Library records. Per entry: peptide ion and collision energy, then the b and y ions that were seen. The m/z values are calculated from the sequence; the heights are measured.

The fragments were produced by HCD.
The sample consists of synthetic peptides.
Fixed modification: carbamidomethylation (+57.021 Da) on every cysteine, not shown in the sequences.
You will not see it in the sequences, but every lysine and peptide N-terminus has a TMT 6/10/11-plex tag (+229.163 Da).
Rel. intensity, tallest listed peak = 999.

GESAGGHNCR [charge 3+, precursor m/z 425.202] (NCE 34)
- 175.119 (270) = y1,
- 287.192 (90) = b1,
- 293.629 (490) = y4^2,
- 322.140 (210) = y5^2,
- 335.150 (200) = y2,
- 350.651 (120) = y6^2,
- 416.234 (370) = b2,
- 449.193 (999) = y3,
- 503.266 (819) = b3,
- 574.303 (170) = b4,
- 586.251 (200) = y4,
- 631.325 (250) = b5,
- 643.273 (120) = y5,
- 688.346 (719) = b6,
- 700.294 (420) = y6,
- 771.331 (110) = y7

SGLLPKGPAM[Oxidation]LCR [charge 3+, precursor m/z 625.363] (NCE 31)
- 175.119 (649) = y1,
- 317.202 (200) = b1,
- 335.150 (70) = y2,
- 374.224 (110) = b2,
- 448.234 (80) = y3,
- 487.308 (490) = b3,
- 527.855 (929) = b6^2,
- 556.366 (559) = b7^2,
- 595.269 (20) = y4,
- 600.392 (999) = b4,
- 637.849 (799) = y9^2,
- 640.411 (470) = b9^2,
- 694.391 (170) = y10^2,
- 713.928 (410) = b10^2,
- 750.933 (40) = y11^2,
- 763.359 (90) = y6,
- 770.470 (310) = b11^2,
- 779.444 (180) = y12^2,
- 820.380 (160) = y7,
- 850.486 (380) = b12^2,
- 1274.691 (60) = y9

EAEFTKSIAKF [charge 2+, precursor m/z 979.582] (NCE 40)
- 359.213 (809) = b1,
- 430.250 (360) = b2,
- 523.344 (430) = y2,
- 559.292 (999) = b3,
- 594.381 (679) = y3,
- 626.353 (260) = b7^2,
- 700.439 (220) = y8^2,
- 706.361 (509) = b4,
- 794.497 (480) = y5,
- 807.409 (180) = b5,
- 1164.667 (370) = b6,
- 1251.698 (300) = b7

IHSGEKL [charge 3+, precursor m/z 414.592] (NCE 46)
- 132.102 (30) = y1,
- 240.660 (290) = b2^2,
- 284.176 (90) = b3^2,
- 312.687 (60) = b4^2,
- 343.254 (999) = b1,
- 480.313 (160) = b2,
- 489.360 (170) = y2,
- 567.345 (20) = b3,
- 618.402 (20) = y3,
- 624.367 (20) = b4,
- 675.424 (50) = y4,
- 753.409 (20) = b5,
- 762.456 (20) = y5

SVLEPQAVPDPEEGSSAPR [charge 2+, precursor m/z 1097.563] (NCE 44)
- 175.119 (110) = y1,
- 272.172 (150) = y2,
- 317.202 (779) = b1,
- 343.209 (60) = y3,
- 416.271 (739) = b2,
- 430.241 (50) = y4,
- 517.273 (30) = y5,
- 529.355 (430) = b3,
- 574.294 (200) = y6,
- 658.397 (420) = b4,
- 703.337 (160) = y7,
- 755.450 (40) = b5,
- 832.380 (20) = y8,
- 883.509 (90) = b6,
- 929.432 (999) = y9,
- 954.546 (50) = b7,
- 1141.512 (40) = y11,
- 1536.729 (20) = y15

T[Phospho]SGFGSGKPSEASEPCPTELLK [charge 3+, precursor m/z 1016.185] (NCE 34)
- 376.276 (999) = y1,
- 411.184 (170) = b1,
- 465.297 (70) = y6^2,
- 489.360 (290) = y2,
- 498.216 (40) = b2,
- 545.312 (50) = y7^2,
- 555.238 (40) = b3,
- 593.839 (120) = y8^2,
- 602.444 (310) = y3,
- 630.823 (190) = b8^2,
- 702.306 (60) = b4,
- 731.486 (90) = y4,
- 787.387 (80) = b11^2,
- 822.905 (100) = b12^2,
- 866.421 (40) = b13^2,
- 929.587 (669) = y6,
- 930.943 (250) = b14^2,
- 1059.484 (90) = b16^2,
- 1089.618 (90) = y7,
- 1101.098 (60) = y16^2,
- 1173.125 (100) = y18^2,
- 1186.670 (579) = y8,
- 1246.659 (50) = y19^2,
- 1318.686 (130) = y21^2,
- 1402.745 (60) = y10,
- 1444.724 (60) = b10,
- 1473.782 (50) = y11,
- 1786.909 (60) = y14

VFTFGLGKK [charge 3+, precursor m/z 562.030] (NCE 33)
- 329.239 (669) = b1,
- 367.270 (50) = y2^2,
- 376.276 (210) = y1,
- 395.781 (270) = y3^2,
- 452.323 (110) = y4^2,
- 476.307 (200) = b2,
- 480.834 (250) = y5^2,
- 554.368 (310) = y6^2,
- 577.355 (160) = b3,
- 604.892 (450) = y7^2,
- 654.908 (110) = b8^2,
- 678.426 (999) = y8^2,
- 724.423 (60) = b4,
- 781.445 (80) = b5,
- 790.555 (70) = y3,
- 894.529 (40) = b6,
- 960.661 (40) = y5,
- 1107.729 (10) = y6

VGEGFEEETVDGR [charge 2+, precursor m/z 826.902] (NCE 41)
- 175.119 (140) = y1,
- 232.140 (999) = y2,
- 329.239 (140) = b1,
- 347.167 (50) = y3,
- 386.260 (70) = b2,
- 446.236 (20) = y4,
- 515.303 (110) = b3,
- 547.283 (70) = y5,
- 572.324 (130) = b4,
- 676.326 (40) = y6,
- 719.393 (100) = b5,
- 805.369 (40) = y7,
- 848.435 (100) = b6,
- 977.478 (60) = b7,
- 1106.520 (30) = b8,
- 1138.501 (30) = y10,
- 1324.565 (20) = y12

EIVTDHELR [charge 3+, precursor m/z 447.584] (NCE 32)
- 175.119 (150) = y1,
- 277.656 (589) = y4^2,
- 288.203 (360) = y2,
- 335.169 (130) = y5^2,
- 359.213 (370) = b1,
- 385.693 (150) = y6^2,
- 417.246 (450) = y3,
- 435.227 (30) = y7^2,
- 462.753 (100) = b6^2,
- 472.297 (999) = b2,
- 491.769 (20) = y8^2,
- 527.274 (80) = b7^2,
- 554.305 (519) = y4,
- 571.365 (470) = b3,
- 583.816 (20) = b8^2,
- 669.331 (320) = y5,
- 672.413 (90) = b4,
- 770.379 (370) = y6,
- 787.440 (470) = b5,
- 869.448 (50) = y7,
- 982.532 (20) = y8

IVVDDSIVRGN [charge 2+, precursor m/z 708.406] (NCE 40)
- 133.061 (70) = y1,
- 190.082 (40) = y2,
- 343.254 (999) = b1,
- 346.183 (100) = y3,
- 442.323 (639) = b2,
- 445.252 (80) = y4,
- 541.391 (240) = b3,
- 558.336 (30) = y5,
- 613.869 (130) = b9^2,
- 642.380 (70) = b10^2,
- 645.368 (769) = y6,
- 656.418 (430) = b4,
- 760.395 (400) = y7,
- 771.445 (619) = b5,
- 858.477 (609) = b6,
- 875.422 (70) = y8,
- 971.561 (170) = b7,
- 974.490 (180) = y9,
- 1070.630 (70) = b8,
- 1073.559 (150) = y10

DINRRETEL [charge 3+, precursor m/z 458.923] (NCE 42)
- 132.102 (340) = y1,
- 261.145 (10) = y2,
- 345.197 (999) = b1,
- 364.716 (120) = b4^2,
- 402.222 (40) = y6^2,
- 442.767 (40) = b5^2,
- 458.281 (260) = b2,
- 459.244 (579) = y7^2,
- 515.786 (210) = y8^2,
- 557.812 (30) = b7^2,
- 572.324 (110) = b3,
- 647.336 (40) = y5,
- 728.425 (30) = b4